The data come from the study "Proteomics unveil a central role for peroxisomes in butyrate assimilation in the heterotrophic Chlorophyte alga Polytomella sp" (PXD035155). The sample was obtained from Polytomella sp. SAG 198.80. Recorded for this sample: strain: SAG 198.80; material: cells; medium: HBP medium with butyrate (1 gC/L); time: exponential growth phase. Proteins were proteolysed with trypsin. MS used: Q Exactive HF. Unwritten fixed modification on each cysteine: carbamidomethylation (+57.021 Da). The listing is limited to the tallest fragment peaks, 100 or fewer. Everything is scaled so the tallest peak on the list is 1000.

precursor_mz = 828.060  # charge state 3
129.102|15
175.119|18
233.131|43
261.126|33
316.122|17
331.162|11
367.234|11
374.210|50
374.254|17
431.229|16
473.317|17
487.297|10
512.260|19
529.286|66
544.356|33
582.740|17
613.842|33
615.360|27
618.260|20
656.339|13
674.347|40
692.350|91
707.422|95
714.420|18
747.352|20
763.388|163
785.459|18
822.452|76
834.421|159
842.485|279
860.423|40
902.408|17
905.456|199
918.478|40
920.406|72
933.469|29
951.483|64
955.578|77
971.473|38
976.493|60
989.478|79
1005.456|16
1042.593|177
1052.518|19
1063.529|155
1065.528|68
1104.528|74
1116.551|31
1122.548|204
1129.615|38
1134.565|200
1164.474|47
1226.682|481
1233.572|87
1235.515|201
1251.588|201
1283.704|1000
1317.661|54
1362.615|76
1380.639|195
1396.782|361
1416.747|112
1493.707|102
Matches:
1. DKSIMVWEIEEGNEDYAVAKR (0.90)
PTMs: none | Formula: C108H168N28O37S | Matched intensity: 27% | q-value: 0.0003
Ions assigned: y1 (175.119), b3 (331.162), y3 (374.254), int SIMV (431.229), y4 (473.317), y5 (544.356), b6-H2O (656.339), b6 (674.347), y6 (707.422), y13(2+) (747.352), y7 (822.452), b7 (860.423), y8-H2O (933.469), y8 (951.483), b8-H2O (971.473), b8 (989.478), b17(2+) (1005.456), y9 (1065.528), y10-H2O (1104.528), y10 (1122.548), y11-H2O (1233.572), y11 (1251.588), y12-H2O (1362.615), y12 (1380.639), y13 (1493.707)
Another precursor seems to contribute: APHSPDSEVDEAIASAAAAYPAWR (3+, m/z 828.06): y4 (529.286), y5 (692.350), y6 (763.388), y7 (834.421), y8 (905.456), b9 (920.406), y9 (976.493), y10 (1063.529), y11 (1134.565), b11 (1164.474), b12 (1235.515)